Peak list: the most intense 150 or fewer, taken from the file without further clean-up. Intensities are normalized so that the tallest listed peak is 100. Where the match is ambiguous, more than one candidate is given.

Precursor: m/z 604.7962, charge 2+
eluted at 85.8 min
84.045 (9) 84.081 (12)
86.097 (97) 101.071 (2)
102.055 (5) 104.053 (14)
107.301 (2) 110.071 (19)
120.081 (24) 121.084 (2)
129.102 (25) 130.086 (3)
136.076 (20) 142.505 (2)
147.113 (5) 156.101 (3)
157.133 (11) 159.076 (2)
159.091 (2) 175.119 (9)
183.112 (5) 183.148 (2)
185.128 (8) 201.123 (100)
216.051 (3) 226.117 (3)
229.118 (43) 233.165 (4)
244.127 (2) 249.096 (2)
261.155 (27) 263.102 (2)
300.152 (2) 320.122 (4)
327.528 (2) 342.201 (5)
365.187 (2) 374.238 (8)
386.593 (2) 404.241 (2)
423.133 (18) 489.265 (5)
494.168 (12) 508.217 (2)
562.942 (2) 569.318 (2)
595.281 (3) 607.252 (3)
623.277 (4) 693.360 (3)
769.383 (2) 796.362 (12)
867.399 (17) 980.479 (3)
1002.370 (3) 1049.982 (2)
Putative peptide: DIIACGFDINK
Estimated confidence: 99%
Also possible: none in contention
Elemental formula: C53H85N13O17S
Error: -10.6 ppm
Intensity explained: 74%
Bonds covered: 8 of 10
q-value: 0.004
Protein: Tryptophan--tRNA ligase, cytoplasmic (WARS1, A0ABI7XNA1)
Protein's organism: Felis catus
Order taken from the database: D1-I2, G6-F7
Fragment matches:
* 147.113 = y1
* 261.155 = y2
* 374.238 = y3
* 489.265 = y4
* 693.360 = y6
* 796.362 = y7
* 867.399 = y8
* 980.479 = y9
* 229.118 = b2
* 342.201 = b3
* 129.102 = y1-H2O
* 130.086 = y1-NH3
* 244.127 = y2-NH3
* 201.123 = a2
* 157.133 = internal IA-CO
* 185.128 = internal IA
* 263.102 = internal FD
* 320.122 = internal GFD
* 423.133 = internal CGFD
* 84.081 = K-NH3 immonium
* 86.097 = L/I immonium
* 120.081 = F immonium
* 121.084 = F immonium iso1

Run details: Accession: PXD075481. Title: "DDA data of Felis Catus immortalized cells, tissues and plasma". The sample analysed here came from Felis catus. Sample details: material: brain tissue; health: healthy. The peptides come from proteins digested with trypsin. Spectra from Q Exactive HF, fragmentation method HCD.